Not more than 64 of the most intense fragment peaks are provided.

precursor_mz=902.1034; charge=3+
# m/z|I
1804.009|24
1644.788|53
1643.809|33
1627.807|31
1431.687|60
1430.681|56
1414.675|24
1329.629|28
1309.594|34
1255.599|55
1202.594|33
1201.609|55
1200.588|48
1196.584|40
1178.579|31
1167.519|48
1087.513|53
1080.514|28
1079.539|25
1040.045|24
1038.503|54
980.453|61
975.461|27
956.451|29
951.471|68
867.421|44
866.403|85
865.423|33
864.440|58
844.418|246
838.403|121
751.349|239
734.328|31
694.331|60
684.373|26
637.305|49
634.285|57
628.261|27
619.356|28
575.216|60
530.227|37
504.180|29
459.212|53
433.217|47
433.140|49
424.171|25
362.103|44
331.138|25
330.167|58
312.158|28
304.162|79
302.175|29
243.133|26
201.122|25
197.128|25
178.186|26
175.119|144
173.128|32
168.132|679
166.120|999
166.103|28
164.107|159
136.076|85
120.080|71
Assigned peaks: 175.119 is y(1)+ +R; 304.162 is y(2)+ +E; 634.285 is y(5)+ +SNE; 844.418 is y(7)+ +PL; 1087.513 is y(9)+ +NE; 1200.588 is y(10)+ +L; 1329.629 is y(11)+ +E; 1430.681 is y(12)+ +T; 628.261 is b(5)+; 1079.539 is b(19)++; 530.227 is y(4)-NH3+; 168.132 is a(1)+; 312.158 is VTE-H2O internal; 330.167 is VTE internal; 362.103 is DDM internal; 433.140 is DDMA internal; 136.076 is imm Y; 1431.687 is y(12)+ M+1
Proposed sequence: [+32.0564]-YDDMAAAMK[+32.0564]NVTELNEPLSNEER
ID confidence: 90%
Alternative assignments: none found
Chemical formula: C113H174[2H]8N30O42S2 | Monoisotopic mass: 2703.2971 Da | Error: -3.2 ppm | Explained intensity: 36% | Protein: 14-3-3 protein gamma (Ywhag, P61982) | Residues: 20-42 | Organism: Mus musculus | Precursor neutral mass: 2703.288 Da

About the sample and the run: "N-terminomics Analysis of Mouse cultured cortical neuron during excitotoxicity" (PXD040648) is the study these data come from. The sample under study is from Mus musculus. Sample details: strain: C57BL/6; material: primary cortical neurons (embryonic, 7 days in vitro); medium: neurobasal medium with B27; extract: N-terminal peptide enrichment (TAILS); fraction: fraction 1. Proteins were cut into peptides with trypsin. Spectra from LTQ Orbitrap, fragmentation method HCD.